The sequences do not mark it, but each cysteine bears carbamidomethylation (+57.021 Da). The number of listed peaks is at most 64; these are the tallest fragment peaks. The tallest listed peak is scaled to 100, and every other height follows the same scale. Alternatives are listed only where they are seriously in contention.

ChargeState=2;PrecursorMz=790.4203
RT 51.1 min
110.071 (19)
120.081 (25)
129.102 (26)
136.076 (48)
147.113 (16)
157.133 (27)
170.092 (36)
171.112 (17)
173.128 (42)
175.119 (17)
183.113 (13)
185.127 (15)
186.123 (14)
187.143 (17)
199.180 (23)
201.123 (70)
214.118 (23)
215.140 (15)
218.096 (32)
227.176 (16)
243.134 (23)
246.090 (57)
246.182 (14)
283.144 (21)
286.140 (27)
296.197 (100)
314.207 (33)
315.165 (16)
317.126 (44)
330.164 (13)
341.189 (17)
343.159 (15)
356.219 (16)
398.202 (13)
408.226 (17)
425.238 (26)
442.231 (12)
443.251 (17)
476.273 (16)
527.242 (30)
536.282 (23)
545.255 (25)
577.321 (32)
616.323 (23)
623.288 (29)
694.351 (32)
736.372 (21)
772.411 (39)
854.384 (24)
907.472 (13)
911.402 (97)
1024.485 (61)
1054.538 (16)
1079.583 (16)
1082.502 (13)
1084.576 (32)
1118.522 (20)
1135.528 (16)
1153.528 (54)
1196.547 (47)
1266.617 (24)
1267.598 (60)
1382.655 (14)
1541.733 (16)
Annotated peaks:
| m/z | ion |
|---|---|
| 147.113 | y1 +K |
| 408.226 | y3 +NF |
| 536.282 | y5 +GA |
| 694.351 | y7 +GT |
| 854.384 | y8 +C |
| 911.402 | y9 +G |
| 1024.485 | y10 +L |
| 1153.528 | y11 +E |
| 1266.617 | y12 +L |
| 201.123 | b2 +LS |
| 314.207 | b3 +L |
| 129.102 | y1-H2O |
| 1135.528 | y11-H2O |
| 183.113 | b2-H2O |
| 296.197 | b3-H2O |
| 173.128 | a2 |
| 356.219 | int(LLE) |
| 443.251 | int(SLLE) |
| 120.081 | imm. F |
Peptide candidates:
* LSLLELGCGTGANFK [probable]
Theoretical neutral mass: 1578.8076 Da | Precursor mass error: +11.7 ppm | Bond coverage: 10 of 14 | Observed mass: 1578.826 Da | Residues the ladder does not order: L1-S2, G9-T10, G11-A12, N13-F14
Likely also present: NMAIGIDLGTTYSCVGVFQHGK (3+, m/z 790.05): b2 246.090, b3 317.126, y5 616.323, y7 772.411, y12 1382.655

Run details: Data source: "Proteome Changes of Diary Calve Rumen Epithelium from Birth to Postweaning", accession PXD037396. Sample organism: Bos taurus. Sample conditions: strain: Holstein; material: rumen epithelium. Cleaved with trypsin. Instrument used: Q Exactive HF. Fragmentation used: HCD.